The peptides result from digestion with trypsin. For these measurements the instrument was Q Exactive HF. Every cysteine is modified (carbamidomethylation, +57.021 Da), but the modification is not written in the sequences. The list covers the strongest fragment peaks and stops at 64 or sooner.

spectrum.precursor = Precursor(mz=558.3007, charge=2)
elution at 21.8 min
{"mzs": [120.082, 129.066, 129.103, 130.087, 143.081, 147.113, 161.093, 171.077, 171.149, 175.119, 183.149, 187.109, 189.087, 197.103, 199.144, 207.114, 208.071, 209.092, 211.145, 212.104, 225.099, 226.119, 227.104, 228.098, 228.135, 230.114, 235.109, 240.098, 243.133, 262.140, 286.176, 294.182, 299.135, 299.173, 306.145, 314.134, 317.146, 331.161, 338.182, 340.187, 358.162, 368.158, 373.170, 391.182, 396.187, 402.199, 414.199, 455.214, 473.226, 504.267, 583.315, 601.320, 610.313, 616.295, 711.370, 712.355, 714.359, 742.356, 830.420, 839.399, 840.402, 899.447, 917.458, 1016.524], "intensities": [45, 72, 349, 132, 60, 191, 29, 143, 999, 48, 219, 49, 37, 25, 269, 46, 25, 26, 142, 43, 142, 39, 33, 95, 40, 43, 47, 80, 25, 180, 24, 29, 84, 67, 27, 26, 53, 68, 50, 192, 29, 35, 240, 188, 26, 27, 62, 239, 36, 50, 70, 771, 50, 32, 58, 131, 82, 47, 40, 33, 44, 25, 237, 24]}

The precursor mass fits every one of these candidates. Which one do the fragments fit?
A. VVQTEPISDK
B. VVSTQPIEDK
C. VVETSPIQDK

Option B. Count of matched b and y ions: 5 for A, 10 for B and 5 for C.

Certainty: high, 99%
Ion assignments: 171.149 a2, 601.320 y5, 129.103 y1-H2O, 199.144 b2, 373.170 y3-H2O, 455.214 internal-PIED, 917.458 y8, 183.149 internal-PI-CO, 340.187 internal-PIE, 147.113 y1, 391.182 y3, 262.140 y2, 171.077 internal-ST-H2O, 211.145 internal-PI, 130.087 y1-NH3, 712.355 y6-NH3, 299.135 internal-STQ-H2O, 583.315 y5-H2O, 414.199 internal-STQP, 711.370 y6-H2O, 317.146 internal-STQ, 504.267 y4, 187.109 internal-VS, 212.104 internal-TQ-H2O, 230.114 internal-TQ, 830.420 y7, 226.119 internal-QP, 189.087 internal-ST, 358.162 internal-IED, 161.093 internal-ST-CO, 899.447 y8-H2O, 243.133 internal-IE, 286.176 b3, 1016.524 y9